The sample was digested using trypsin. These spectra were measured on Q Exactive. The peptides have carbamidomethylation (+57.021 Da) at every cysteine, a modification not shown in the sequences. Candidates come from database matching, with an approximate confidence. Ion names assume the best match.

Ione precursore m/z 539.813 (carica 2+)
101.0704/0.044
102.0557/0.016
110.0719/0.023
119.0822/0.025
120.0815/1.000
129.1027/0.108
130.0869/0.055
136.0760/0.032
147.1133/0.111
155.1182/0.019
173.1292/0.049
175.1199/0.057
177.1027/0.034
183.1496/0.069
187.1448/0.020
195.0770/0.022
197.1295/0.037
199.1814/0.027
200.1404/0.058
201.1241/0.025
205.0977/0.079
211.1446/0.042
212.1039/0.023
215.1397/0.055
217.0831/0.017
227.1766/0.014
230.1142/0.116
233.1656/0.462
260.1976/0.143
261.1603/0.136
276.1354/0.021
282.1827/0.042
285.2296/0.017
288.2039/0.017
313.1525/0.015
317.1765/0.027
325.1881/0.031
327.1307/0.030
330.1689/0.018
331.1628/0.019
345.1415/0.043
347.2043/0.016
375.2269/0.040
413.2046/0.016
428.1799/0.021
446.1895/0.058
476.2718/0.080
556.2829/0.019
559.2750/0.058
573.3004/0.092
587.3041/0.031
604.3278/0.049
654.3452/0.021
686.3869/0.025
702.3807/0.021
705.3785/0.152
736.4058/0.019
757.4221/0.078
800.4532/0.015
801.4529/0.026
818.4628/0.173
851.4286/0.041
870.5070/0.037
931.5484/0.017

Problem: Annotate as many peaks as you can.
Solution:
147.11: y1 +K
260.20: y2 +I
375.23: y3 +D
476.27: y4 +T
604.33: y5 +Q
705.38: y6 +T
818.46: y7 +L
931.55: y8 +L
261.16: b2 +FL
129.10: y1-H2O
130.09: y1-NH3
587.30: y5-NH3
800.45: y7-H2O
686.39: b6-H2O
233.17: a2
187.14: internal LT-CO
197.13: internal LT-H2O
199.18: internal LL-CO
212.10: internal TQ-H2O
215.14: internal LT
217.08: internal TD
227.18: internal LL
230.11: internal TQ
313.15: internal TQT-H2O
327.13: internal QTD-H2O
330.17: internal TDI
331.16: internal TQT
345.14: internal QTD
446.19: internal TQTD
101.07: imm(Q)
120.08: imm(F)

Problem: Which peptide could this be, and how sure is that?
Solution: FLLTQTDIK
Confidence in the match: almost certain, 99%